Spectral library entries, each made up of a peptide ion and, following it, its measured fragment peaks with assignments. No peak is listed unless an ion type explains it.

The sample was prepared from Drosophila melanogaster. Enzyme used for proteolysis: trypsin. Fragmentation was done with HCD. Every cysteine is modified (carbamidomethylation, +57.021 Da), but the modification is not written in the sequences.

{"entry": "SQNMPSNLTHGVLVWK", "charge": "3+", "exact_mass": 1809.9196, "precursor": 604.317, "ms2": [[104.054, 131, "M immonium"], [110.072, 373, "H immonium"], [129.103, 999, "y1-H2O"], [130.087, 162, "y1-NH3"], [147.114, 528, "y1"], [159.092, 485, "W immonium"], [199.073, 203, "b2-NH3"], [216.099, 821, "b2"], [313.115, 176, "b3-NH3"], [330.142, 349, "b3"], [333.193, 340, "y2"], [675.886, 511, "y12(2+)"], [701.439, 180, "y6"], [838.497, 125, "y7"], [939.546, 237, "y8"]]}
Posterior probability: 0.99

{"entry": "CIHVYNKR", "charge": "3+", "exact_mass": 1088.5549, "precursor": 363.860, "ms2": [[110.072, 999, "H immonium"], [112.088, 82, "R-NH3 immonium"], [133.044, 233, "a1"], [136.076, 864, "Y immonium"], [158.093, 59, "y1-NH3"], [175.120, 633, "y1"], [209.141, 283, "internal HV-CO"], [237.136, 229, "internal HV"], [246.128, 510, "a2"], [251.152, 157, "internal IH"], [286.188, 73, "y2-NH3"], [290.666, 58, "y4(2+)"], [303.215, 290, "y2"], [393.172, 131, "b3-H2O"], [400.234, 134, "y3-NH3"], [408.729, 374, "y6(2+)"], [411.182, 422, "b3"], [417.259, 412, "y3"], [510.252, 76, "b4"], [563.296, 121, "y4-NH3"], [580.323, 812, "y4"], [662.365, 54, "y5-NH3"], [679.392, 494, "y5"]]}
Posterior probability: 0.99